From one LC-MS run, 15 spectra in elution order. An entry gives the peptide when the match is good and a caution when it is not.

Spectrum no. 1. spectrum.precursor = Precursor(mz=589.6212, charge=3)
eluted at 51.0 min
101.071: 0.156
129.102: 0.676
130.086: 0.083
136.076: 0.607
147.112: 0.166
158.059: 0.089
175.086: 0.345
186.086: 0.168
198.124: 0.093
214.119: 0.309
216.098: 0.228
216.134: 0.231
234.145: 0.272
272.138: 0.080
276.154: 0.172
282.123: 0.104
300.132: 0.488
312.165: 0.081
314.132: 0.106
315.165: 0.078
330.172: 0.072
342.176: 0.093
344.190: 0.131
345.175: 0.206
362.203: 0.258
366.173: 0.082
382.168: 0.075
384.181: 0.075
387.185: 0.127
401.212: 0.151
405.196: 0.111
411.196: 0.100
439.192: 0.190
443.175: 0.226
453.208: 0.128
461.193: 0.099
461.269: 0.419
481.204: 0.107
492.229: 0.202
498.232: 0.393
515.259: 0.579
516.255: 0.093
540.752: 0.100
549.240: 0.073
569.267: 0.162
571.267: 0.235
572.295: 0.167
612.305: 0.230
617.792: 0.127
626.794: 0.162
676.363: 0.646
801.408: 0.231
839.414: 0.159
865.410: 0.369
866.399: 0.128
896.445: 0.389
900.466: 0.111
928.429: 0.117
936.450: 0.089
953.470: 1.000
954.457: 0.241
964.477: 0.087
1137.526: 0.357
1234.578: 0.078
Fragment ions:
mz,ion
101.07,imm(Q)
129.10,y_1-H2O
130.09,y_1-NH3
136.08,imm(Y)
147.11,y_1
186.09,internal NA
198.12,b_2-H2O
216.10,internal SQ
216.13,b_2
234.15,y_2
272.14,internal PW[+15.9949]-CO
300.13,internal PW[+15.9949]
312.17,b_3-H2O
315.17,internal SQV
330.17,b_3
344.19,y_3-H2O
345.18,y_3-NH3
362.20,y_3
384.18,b_4-NH3
401.21,b_4
461.27,y_4
498.23,b_5-NH3
515.26,b_5
569.27,y_10-H2O²⁺
572.30,y_5-NH3
612.31,b_6
617.79,y_11-H2O²⁺
626.79,y_11²⁺
676.36,y_6
839.41,y_7
896.45,y_8
928.43,b_9
936.45,y_9-NH3
953.47,y_9
1137.53,y_10-H2O
1234.58,y_11-H2O
Interpretation: SKNANPW[+15.9949]GGYSQVQSK - 0.75

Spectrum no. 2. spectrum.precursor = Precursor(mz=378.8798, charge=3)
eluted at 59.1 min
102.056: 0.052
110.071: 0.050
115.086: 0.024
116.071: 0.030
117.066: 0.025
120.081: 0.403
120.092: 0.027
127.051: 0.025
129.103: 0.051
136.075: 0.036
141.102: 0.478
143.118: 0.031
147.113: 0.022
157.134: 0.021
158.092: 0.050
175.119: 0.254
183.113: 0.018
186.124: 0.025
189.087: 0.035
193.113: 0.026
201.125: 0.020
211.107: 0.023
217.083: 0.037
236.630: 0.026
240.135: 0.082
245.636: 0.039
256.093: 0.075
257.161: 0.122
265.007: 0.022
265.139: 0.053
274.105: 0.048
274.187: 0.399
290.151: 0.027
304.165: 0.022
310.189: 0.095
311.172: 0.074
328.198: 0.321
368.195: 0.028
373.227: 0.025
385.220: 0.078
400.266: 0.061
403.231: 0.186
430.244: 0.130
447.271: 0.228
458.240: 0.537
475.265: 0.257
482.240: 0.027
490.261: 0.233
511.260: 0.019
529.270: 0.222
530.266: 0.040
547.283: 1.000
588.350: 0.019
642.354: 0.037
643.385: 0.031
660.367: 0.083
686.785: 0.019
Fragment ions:
mz,ion
102.06,imm(E)
120.08,b_2-H2O²⁺
158.09,y_1-NH3
175.12,y_1
186.12,b_1
189.09,internal SE-CO
193.11,y_3-H2O²⁺
217.08,internal SE
236.63,y_4-H2O²⁺
240.14,b_2-NH3
245.64,y_4²⁺
256.09,internal GSE-H2O
257.16,b_2
265.14,y_5-H2O²⁺
274.11,internal GSE
274.19,y_2
290.15,internal AAF
310.19,b_3-H2O
311.17,b_3-NH3
328.20,b_3
385.22,y_3-H2O
403.23,y_3
447.27,a_4
458.24,b_4-NH3
475.27,b_4
490.26,y_4
529.27,y_5-H2O
547.28,y_5
588.35,b_5
642.35,y_6-H2O
660.37,y_6
Interpretation: [+57.0215]-KAAFLGSEVR - 0.45 / K[+57.0215]AAFLGSEVR - 0.40
Taxon: Saccharomyces cerevisiae

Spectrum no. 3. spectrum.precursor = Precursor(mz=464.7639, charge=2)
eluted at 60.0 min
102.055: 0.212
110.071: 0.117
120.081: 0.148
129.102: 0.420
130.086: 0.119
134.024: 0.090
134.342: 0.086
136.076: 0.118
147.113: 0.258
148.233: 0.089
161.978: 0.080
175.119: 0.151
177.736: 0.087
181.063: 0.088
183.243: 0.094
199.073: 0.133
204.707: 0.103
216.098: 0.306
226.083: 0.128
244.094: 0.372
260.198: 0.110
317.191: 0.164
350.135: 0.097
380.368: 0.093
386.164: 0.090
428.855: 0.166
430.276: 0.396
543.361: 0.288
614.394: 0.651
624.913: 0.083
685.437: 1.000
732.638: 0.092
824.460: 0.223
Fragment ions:
mz,ion
102.06,imm(E)
175.12,y_1
216.10,a_2
226.08,b_2-H2O
244.09,b_2
317.19,y_3
386.16,b_4
430.28,y_4
543.36,y_5
614.39,y_6
685.44,y_7
Interpretation: NEAALIAAR - 0.99
Monoisotopic mass: 927.5138 Da; Backbone bonds with an ion: 6 of 8; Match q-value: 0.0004; Termini: one end was not made by the enzyme

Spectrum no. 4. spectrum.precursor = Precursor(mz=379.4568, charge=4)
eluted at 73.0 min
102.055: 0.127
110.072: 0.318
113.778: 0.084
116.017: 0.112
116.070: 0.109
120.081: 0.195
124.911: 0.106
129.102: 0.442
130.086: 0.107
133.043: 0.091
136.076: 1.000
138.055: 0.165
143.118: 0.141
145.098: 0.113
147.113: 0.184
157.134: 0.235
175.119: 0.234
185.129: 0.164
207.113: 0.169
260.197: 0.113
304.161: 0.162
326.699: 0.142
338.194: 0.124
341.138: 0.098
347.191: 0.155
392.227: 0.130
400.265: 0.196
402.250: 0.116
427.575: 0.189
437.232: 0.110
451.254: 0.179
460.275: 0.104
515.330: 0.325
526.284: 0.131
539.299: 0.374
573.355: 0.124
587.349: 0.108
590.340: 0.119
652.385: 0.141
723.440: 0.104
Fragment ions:
mz,ion
110.07,imm(H)
136.08,imm(Y)
175.12,y_1
207.11,a_2
326.70,y_5²⁺
402.25,y_3
427.58,y_11³⁺
451.25,y_12³⁺
515.33,y_4
590.34,y_10²⁺
652.39,y_5
723.44,y_6
Interpretation: YATK[+57.0215]DGVAHLLNR - 0.50 / YATKD[+57.0215]GVAHLLNR - 0.15 / [+57.0215]-YATKDGVAHLLNR - 0.05

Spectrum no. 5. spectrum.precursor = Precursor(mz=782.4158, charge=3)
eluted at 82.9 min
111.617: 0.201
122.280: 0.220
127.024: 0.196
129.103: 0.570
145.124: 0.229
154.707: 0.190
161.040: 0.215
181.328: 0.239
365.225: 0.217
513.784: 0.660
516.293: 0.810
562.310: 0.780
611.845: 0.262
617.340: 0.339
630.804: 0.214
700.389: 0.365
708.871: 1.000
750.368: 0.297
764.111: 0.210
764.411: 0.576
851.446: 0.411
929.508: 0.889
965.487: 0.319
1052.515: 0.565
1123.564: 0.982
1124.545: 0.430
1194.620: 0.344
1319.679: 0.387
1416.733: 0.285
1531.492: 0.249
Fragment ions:
mz,ion
513.78,b_9²⁺
516.29,y_4
562.31,b_10²⁺
611.85,b_11²⁺
617.34,y_5
708.87,y_13²⁺
764.41,y_6
851.45,y_7
929.51,b_8
965.49,y_8
1052.52,y_9
1123.56,y_10
1319.68,y_12
1416.73,y_13
Interpretation: KTVSK[+57.0215]AQEPPVASNSFTPFPR - 0.55 / KTVSKAQE[+57.0215]PPVASNSFTPFPR - 0.05

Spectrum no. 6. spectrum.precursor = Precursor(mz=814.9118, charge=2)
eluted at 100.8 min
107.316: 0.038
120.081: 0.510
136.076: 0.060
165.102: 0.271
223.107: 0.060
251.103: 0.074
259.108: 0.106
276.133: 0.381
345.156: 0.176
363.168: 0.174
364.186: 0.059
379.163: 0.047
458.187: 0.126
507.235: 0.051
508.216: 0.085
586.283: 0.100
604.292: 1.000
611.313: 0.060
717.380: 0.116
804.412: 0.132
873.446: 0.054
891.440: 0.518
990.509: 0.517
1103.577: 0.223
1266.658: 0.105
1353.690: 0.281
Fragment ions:
mz,ion
120.08,imm(F)
136.08,imm(Y)
223.11,internal SY-CO
251.10,internal SY
259.11,b_2-NH3
276.13,b_2
345.16,b_3-H2O
363.17,b_3
364.19,internal SYI
379.16,internal QSY
458.19,internal PGSTD
507.24,y_5
508.22,b_4-H2O
586.28,y_6-H2O
604.29,y_6
717.38,y_7
804.41,y_8
873.45,y_9-H2O
891.44,y_9
990.51,y_10
1103.58,y_11
1266.66,b_12
1353.69,y_13
Interpretation: FQSYIVSSLPGSTDK - 0.99
Monoisotopic mass: 1627.8094 Da; Backbone bonds with an ion: 10 of 14; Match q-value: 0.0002; Taxon: Saccharomyces cerevisiae; Termini: one end was not made by the enzyme

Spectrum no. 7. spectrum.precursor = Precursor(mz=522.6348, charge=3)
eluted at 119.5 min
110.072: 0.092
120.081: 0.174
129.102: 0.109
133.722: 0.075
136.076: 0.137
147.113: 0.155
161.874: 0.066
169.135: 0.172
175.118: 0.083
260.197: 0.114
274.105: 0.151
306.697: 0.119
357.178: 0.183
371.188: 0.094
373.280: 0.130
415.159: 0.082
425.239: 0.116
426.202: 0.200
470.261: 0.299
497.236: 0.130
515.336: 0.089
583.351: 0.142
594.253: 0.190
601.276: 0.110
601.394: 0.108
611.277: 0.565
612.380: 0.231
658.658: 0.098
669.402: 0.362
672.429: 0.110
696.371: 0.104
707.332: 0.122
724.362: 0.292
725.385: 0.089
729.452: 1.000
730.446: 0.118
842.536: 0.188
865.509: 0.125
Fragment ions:
mz,ion
129.10,y_1-H2O
147.11,y_1
169.14,a_2
260.20,y_2
357.18,internal GAEV
373.28,y_3
415.16,internal NDAN
426.20,b_4
497.24,b_5
594.25,b_6-NH3
601.39,y_5
611.28,b_6
672.43,y_6
696.37,a_7
707.33,b_7-NH3
724.36,b_7
729.45,y_7
842.54,y_8
Interpretation: PVNDANLLGAEVLIK - 0.99
Monoisotopic mass: 1564.8825 Da; Backbone bonds with an ion: 10 of 14; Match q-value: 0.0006; Taxon: Saccharomyces cerevisiae; Termini: one end was not made by the enzyme

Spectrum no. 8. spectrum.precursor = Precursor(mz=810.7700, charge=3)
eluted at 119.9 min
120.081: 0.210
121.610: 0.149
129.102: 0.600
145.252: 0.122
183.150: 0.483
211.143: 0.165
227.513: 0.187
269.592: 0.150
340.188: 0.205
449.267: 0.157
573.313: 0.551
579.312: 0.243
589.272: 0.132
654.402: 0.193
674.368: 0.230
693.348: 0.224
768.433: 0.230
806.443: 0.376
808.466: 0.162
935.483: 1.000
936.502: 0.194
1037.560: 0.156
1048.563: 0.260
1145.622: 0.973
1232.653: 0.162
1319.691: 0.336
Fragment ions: none
Interpretation: unidentified

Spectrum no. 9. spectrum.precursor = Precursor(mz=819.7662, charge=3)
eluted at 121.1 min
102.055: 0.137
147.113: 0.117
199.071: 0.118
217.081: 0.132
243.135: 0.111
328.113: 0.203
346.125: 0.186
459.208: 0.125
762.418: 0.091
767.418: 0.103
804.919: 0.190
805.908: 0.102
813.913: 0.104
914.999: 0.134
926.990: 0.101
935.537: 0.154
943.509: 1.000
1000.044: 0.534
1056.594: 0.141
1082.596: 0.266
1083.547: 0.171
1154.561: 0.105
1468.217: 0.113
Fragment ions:
mz,ion
102.06,a_1
147.11,y_1
199.07,b_2-H2O
217.08,b_2
243.14,internal EL
328.11,b_3-H2O
346.13,b_3
459.21,b_4
762.42,y_12²⁺
915.00,y_15²⁺
943.51,y_16²⁺
1000.04,y_17²⁺
1056.59,y_18²⁺
Interpretation: ESELLGGTFK[+57.0215]STLDREYITLK - 0.30

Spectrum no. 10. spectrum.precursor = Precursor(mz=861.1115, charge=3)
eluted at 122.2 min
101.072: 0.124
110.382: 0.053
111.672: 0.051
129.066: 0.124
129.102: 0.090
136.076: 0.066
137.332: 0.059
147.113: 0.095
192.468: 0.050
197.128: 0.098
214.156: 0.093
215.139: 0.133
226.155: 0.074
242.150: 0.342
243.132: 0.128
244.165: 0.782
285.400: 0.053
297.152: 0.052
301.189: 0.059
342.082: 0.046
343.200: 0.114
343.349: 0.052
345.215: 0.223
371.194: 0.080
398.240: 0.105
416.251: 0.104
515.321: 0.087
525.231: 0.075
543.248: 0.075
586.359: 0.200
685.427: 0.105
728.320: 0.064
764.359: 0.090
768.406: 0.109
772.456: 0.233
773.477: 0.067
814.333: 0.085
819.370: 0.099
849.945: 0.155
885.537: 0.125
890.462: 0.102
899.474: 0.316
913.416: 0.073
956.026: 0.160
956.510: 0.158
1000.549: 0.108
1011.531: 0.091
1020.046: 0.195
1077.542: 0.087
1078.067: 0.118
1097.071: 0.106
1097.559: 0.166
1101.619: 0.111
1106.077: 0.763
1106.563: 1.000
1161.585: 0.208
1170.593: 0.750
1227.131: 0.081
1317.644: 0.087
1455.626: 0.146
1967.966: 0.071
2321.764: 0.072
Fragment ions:
mz,ion
101.07,a_2
129.07,b_2
129.10,y_1-H2O
136.08,imm(Y)
147.11,y_1
214.16,a_3
226.16,y_2-H2O
242.15,b_3
244.17,y_2
343.20,a_4
345.22,y_3
371.19,b_4
398.24,y_4-H2O
416.25,y_4
515.32,y_5
525.23,b_6-H2O
543.25,b_6
586.36,y_6
685.43,y_7
768.41,y_14²⁺
772.46,y_8
849.95,y_15²⁺
885.54,y_9
890.46,y_16-H2O²⁺
899.47,y_16²⁺
956.03,y_17²⁺
1011.53,y_18-NH3²⁺
1020.05,y_18²⁺
1077.54,y_19²⁺
1097.07,y_20-H2O²⁺
1097.56,y_20-NH3²⁺
1101.62,y_11
1106.08,y_20²⁺
1161.59,y_21-H2O²⁺
1170.59,y_21²⁺
1227.13,y_22²⁺
1317.64,b_12
Interpretation: GAIEGDQIVYRDYTDISVAVATPK - 0.99
Monoisotopic mass: 2580.3071 Da; Backbone bonds with an ion: 20 of 23; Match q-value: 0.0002; Taxon: Saccharomyces cerevisiae; Termini: one end was not made by the enzyme

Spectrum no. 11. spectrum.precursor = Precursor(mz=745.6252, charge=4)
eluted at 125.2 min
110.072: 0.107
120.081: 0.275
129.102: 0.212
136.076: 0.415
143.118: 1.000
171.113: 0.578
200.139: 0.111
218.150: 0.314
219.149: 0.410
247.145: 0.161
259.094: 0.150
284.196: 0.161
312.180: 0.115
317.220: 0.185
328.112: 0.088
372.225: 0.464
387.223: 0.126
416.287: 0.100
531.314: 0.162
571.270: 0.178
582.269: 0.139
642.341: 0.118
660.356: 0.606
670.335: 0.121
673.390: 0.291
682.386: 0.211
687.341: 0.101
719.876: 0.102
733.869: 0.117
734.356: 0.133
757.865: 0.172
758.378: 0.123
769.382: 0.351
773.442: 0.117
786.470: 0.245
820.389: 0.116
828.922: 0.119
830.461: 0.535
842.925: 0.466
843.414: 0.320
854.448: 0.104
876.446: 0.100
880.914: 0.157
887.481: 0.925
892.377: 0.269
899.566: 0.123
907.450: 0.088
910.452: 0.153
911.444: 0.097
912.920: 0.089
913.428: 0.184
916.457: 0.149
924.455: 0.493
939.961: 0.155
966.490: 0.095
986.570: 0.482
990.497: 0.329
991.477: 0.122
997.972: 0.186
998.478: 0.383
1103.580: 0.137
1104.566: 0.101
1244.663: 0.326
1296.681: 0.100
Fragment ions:
mz,ion
110.07,imm(H)
120.08,imm(F)
129.10,y_1-H2O
136.08,imm(Y)
200.14,y_2-H2O
218.15,y_2
317.22,y_3
387.22,y_7²⁺
416.29,y_4
531.31,y_5
582.27,internal PEHAF
642.34,y_6-H2O
660.36,y_6
773.44,y_7
830.46,y_8
887.48,y_9
Interpretation: AILEGKYDN[+0.9840]IPEHAFYMVGGIEDVVAK - 0.85
Monoisotopic mass: 2978.4736 Da; Backbone bonds with an ion: 8 of 26; Taxon: Saccharomyces cerevisiae

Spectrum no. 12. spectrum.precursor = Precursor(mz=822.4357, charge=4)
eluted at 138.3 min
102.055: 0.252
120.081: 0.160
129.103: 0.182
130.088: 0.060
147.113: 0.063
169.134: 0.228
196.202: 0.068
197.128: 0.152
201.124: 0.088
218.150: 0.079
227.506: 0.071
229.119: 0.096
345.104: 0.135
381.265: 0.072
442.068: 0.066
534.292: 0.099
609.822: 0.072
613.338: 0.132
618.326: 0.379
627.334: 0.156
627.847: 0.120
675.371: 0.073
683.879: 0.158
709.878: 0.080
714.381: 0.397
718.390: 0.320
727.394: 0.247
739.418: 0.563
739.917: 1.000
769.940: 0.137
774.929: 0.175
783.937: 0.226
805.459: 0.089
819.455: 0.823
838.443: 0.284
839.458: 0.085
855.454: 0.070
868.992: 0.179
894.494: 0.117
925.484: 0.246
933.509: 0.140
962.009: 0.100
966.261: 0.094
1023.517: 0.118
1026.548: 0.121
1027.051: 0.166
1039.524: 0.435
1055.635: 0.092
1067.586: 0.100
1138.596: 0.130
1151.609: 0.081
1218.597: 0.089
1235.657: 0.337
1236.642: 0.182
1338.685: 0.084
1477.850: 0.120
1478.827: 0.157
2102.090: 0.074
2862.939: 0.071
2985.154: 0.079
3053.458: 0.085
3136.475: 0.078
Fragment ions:
mz,ion
102.06,imm(E)
120.08,imm(F)
129.10,y_1-H2O
130.09,y_1-NH3
147.11,y_1
169.13,internal PV-CO
197.13,internal PV
201.12,y_2-NH3
218.15,y_2
229.12,internal VE
534.29,b_9²⁺
618.33,y_11²⁺
627.33,b_10²⁺
675.37,b_11-NH3²⁺
683.88,b_11²⁺
714.38,b_6
718.39,b_12-H2O²⁺
727.39,b_12²⁺
774.93,b_13-H2O²⁺
783.94,b_13²⁺
819.46,b_14²⁺
838.44,y_7
868.99,b_15²⁺
925.48,y_8
933.51,b_16²⁺
962.01,b_17²⁺
1026.55,b_18²⁺
1027.05,b_18²⁺ isotope
1039.52,y_9
1067.59,b_9
1138.60,y_10
1235.66,y_11
1236.64,b_10-NH3
Interpretation: LRDDTLPK[+57.0215]AWISLAVEGEPVNSPNYFVAK - 0.70

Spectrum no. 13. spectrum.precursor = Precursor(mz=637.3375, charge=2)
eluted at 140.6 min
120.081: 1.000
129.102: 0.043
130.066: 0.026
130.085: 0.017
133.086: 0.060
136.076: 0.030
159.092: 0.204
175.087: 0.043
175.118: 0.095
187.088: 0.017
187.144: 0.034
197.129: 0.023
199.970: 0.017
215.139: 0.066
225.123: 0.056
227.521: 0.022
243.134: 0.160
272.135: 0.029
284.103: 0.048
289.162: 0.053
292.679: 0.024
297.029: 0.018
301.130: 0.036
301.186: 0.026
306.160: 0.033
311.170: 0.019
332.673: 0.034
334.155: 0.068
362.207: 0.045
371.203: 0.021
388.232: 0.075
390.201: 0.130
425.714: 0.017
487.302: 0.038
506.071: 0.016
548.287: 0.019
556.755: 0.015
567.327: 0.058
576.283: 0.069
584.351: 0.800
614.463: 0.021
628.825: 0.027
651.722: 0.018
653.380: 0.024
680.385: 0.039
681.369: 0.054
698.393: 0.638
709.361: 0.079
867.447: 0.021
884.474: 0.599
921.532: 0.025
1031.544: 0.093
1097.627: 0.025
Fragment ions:
mz,ion
120.08,imm(F)
159.09,imm(W)
175.12,y_1
197.13,internal PV
215.14,a_2
225.12,b_2-H2O
243.13,b_2
272.14,y_2-NH3
289.16,y_2
292.68,y_5²⁺
301.13,internal WN
306.16,internal FW-CO
311.17,internal NPV
334.16,internal FW
362.21,a_3
371.20,y_3-NH3
388.23,y_3
390.20,b_3
487.30,y_4
548.29,a_4
567.33,y_5-NH3
576.28,b_4
584.35,y_5
628.83,p-NH3²⁺
681.37,y_6-NH3
698.39,y_6
867.45,y_7-NH3
884.47,y_7
1031.54,y_8
Interpretation: [+27.9949]-TLFWNPVVNR - 0.90
Monoisotopic mass: 1272.6615 Da; Backbone bonds with an ion: 8 of 9; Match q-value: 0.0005; Taxon: Saccharomyces cerevisiae

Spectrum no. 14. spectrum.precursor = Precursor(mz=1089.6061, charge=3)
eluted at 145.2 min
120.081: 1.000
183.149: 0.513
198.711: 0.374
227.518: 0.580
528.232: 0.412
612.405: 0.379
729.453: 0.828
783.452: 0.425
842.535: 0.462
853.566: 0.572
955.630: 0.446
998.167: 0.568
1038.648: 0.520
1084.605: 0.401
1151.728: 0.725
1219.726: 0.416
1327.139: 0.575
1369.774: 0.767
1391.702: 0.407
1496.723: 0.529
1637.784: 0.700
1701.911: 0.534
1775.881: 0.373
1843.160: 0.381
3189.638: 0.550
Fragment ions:
mz,ion
612.41,b_5
729.45,y_7
783.45,y_15²⁺
842.54,y_8
853.57,b_7
955.63,y_9
1038.65,b_9
1151.73,b_10
1369.77,y_13
1701.91,b_15
Interpretation: SLLK[+57.0215]LQLGQLYESGNPVNDANLLGAEVLIK - 0.30 / [+57.0215]-SLLKLQLGQLYESGNPVNDANLLGAEVLIK - 0.10

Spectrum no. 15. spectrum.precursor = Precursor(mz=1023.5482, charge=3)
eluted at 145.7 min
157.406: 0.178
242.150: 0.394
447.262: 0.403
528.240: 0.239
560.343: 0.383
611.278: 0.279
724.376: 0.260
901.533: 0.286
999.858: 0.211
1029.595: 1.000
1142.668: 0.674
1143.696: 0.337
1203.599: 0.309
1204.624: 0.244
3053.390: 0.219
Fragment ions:
mz,ion
242.15,b_2
447.26,y_4
560.34,y_5
611.28,internal PVNDAN
901.53,y_8
1029.60,y_10
1142.67,y_11
1203.60,b_11
Interpretation: LQLGQLYESGNPVNDANLLGAEVLIK[+27.9949]GSK - 0.40

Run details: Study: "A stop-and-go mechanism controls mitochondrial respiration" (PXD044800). Origin (species): Saccharomyces cerevisiae. The sample was digested using trypsin. Data were collected on Orbitrap Exploris 480.